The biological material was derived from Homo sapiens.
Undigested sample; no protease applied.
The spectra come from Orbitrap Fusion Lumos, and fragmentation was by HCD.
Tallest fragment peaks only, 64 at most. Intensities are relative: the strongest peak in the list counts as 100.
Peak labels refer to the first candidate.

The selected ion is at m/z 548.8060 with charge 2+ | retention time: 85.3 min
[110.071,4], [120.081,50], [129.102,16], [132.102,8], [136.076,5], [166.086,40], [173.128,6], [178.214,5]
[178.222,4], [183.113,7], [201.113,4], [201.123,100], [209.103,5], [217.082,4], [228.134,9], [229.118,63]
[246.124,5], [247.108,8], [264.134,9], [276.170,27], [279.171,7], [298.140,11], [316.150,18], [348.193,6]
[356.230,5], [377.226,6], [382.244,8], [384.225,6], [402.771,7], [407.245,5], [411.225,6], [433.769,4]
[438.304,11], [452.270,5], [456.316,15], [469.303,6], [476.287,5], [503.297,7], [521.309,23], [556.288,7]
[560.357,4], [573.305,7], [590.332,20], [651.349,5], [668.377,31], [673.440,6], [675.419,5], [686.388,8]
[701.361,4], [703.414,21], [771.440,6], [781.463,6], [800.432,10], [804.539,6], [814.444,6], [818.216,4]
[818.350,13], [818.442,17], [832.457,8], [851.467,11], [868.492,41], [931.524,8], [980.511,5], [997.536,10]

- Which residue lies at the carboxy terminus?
  Phenylalanine, written F.

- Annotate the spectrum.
  166.086 y1; 279.171 y2; 521.309 y4; 668.377 y5; 781.463 y6; 868.492 y7; 997.536 y8; 229.118 b2; 316.150 b3; 818.442 b7; 931.524 b8; 503.297 y4-H2O; 651.349 y5-NH3; 851.467 y7-NH3; 980.511 y8-NH3; 298.140 b3-H2O; 411.225 b4-H2O; 686.388 b6-H2O; 800.432 b7-H2O; 201.123 a2; 217.082 internal-ES; 228.134 internal-NL; 276.170 internal-FK; 348.193 internal-SLF; 356.230 internal-KNL; 476.287 internal-SLFK; 120.081 imm F

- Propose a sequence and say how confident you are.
  VESLFKNLF
Confidence: secure, 99%

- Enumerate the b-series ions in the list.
  b2, b3, b7 and b8.

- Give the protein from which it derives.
  Leptin receptor (LEPR, P48357), residues 144 to 152.